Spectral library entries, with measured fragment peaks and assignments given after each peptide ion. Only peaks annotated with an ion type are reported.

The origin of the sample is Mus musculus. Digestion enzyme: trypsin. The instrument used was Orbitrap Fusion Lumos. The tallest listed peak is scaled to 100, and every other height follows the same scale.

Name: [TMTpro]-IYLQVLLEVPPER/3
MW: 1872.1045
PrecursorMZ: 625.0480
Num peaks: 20
101.072 27 Q immonium
136.077 23 Y immonium
175.120 24 y1
305.216 19 tag ion
384.194 8 y3-NH3
390.304 17 a1
401.217 12 y3
418.299 58 b1
481.243 32 y4-NH3
498.270 75 y4
581.365 100 b2
597.336 40 y5
694.452 52 b3
708.372 9 y6-H2O
726.385 28 y6
822.512 88 b4
839.469 37 y7
921.568 22 b5
952.548 14 y8
953.558 16 y8 isotope
Probability: 99%